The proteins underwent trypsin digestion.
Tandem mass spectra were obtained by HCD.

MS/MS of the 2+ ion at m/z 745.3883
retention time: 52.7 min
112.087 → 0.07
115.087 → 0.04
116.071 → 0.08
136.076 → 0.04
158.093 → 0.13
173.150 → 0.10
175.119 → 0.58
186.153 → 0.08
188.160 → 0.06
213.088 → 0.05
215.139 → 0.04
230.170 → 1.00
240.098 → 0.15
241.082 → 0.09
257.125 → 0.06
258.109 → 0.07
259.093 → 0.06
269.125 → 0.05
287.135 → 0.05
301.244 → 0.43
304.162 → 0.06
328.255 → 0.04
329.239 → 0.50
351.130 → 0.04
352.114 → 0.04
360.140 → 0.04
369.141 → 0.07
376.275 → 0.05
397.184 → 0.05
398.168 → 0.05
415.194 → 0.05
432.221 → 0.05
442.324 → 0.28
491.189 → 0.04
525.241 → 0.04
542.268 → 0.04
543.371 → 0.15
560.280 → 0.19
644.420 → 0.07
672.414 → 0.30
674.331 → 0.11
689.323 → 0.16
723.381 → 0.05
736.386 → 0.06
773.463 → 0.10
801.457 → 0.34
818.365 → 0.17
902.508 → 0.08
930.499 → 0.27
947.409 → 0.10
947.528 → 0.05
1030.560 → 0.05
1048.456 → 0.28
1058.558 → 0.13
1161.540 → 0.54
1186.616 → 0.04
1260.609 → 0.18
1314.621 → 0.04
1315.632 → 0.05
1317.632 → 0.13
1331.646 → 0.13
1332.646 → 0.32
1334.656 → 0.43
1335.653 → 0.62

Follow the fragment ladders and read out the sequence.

The neutral mass calculated from the precursor m/z 745.3883 and charge 2+ is 1488.762 Da.

We read the y series from the C-terminus, starting from water plus a proton (19.018):
y1 175.119: +156.101 = R
y2 304.162: +129.043 = E
y3 432.221: +128.059 = Q
y4 560.280: +128.059 = Q
y5 689.323: +129.043 = E
y6 818.365: +129.042 = E
y7 947.409: +129.044 = E
y8 1048.456: +101.047 = T
y9 1161.540: +113.084 = L/I
End of the y ladder to MH+: 328.23 = V with the terminal +229.16

The b-ion series, read from the N-terminus, with a start of 1.007 (one proton):
b1 329.239: +328.232 = V with the terminal +229.16
b2 442.324: +113.085 = L/I
b3 543.371: +101.047 = T
b4 672.414: +129.043 = E
b5 801.457: +129.043 = E
b6 930.499: +129.042 = E
b7 1058.558: +128.059 = Q
b8 1186.616: +128.058 = Q
Subtracting water and the last b ion from MH+: 285.14 = a gap that may be E + R, or V + W (this step gives no order)

The peptide comes out as [TMT6plex]-VLTEEEQQER, calculated mass 1488.762 Da. Telling L from I takes more than these masses.

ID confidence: high, 99%
Peak annotations: immonium R-NH3 = 112.087, y1-NH3 = 158.093, y1 = 175.119, int(LT) = 215.139, tag ion = 230.170, int(EQ-H2O) = 240.098, int(EE-H2O) = 241.082, int(QQ) = 257.125, int(EQ) = 258.109, int(EE) = 259.093, y2-NH3 = 287.135, a1 = 301.244, y2 = 304.162, b1 = 329.239, int(TEE) = 360.140, y3-NH3 = 415.194, y3 = 432.221, b2 = 442.324, y4-H2O = 542.268, b3 = 543.371, y4 = 560.280, a4 = 644.420, b4 = 672.414, y5 = 689.323, parent-H2O++ = 736.386, a5 = 773.463, b5 = 801.457, y6 = 818.365, a6 = 902.508, b6 = 930.499, y7 = 947.409, a7 = 1030.560, y8 = 1048.456, b7 = 1058.558, y9 = 1161.540, b8 = 1186.616